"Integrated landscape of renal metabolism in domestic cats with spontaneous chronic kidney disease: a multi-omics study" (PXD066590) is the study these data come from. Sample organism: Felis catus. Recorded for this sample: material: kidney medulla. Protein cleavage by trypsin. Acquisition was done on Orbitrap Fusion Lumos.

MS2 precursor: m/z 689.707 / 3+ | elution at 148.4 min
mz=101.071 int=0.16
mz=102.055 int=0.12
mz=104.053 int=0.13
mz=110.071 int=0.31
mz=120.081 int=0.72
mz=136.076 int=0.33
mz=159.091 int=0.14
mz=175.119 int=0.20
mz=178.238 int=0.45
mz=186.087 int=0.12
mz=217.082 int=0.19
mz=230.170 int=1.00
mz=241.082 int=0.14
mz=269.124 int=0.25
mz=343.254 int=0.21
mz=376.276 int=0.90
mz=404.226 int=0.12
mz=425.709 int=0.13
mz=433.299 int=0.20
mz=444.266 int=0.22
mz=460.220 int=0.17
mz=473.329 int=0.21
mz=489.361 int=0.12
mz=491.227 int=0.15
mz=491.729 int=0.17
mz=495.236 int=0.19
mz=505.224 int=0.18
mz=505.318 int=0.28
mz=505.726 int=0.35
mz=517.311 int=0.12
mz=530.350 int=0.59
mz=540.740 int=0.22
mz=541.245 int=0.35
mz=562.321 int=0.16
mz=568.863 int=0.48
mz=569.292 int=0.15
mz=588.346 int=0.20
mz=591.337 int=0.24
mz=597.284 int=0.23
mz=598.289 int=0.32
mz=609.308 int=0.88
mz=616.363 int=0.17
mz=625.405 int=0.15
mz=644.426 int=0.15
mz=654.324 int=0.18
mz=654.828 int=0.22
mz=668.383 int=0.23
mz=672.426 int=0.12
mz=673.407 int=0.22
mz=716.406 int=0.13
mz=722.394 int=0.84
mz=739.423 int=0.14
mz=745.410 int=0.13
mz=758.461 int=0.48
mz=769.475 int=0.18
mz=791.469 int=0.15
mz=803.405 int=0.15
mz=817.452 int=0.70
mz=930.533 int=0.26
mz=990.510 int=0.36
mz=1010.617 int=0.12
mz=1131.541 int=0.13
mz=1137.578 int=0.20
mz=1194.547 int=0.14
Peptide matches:
* [TMT6plex]-TYDLPGNFLTQALTQR, high, 99%
PTMs: a TMT 6/10/11-plex tag on the N-terminus
Chemical formula: C90[13C]4H148N23[15N]O28
Share of listed intensity explained: 37%
Bond coverage: 10 of 15
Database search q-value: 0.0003
Observed mass: 2066.099 Da
Residues the ladder does not order: T1-D3, P5-N7, T14-Q15
Peak labels: 101.071 [Imm-Q]; 120.081 [Imm-F]; 136.076 [Imm-Y]; 175.119 [y1]; 230.170 [cleaved tag]; 269.124 [int. PGN]; 404.226 [y3]; 517.311 [y4]; 588.346 [y5]; 609.308 [b3]; 716.406 [y6]; 722.394 [b4]; 817.452 [y7]; 930.533 [y8]; 990.510 [b7]; 1137.578 [b8]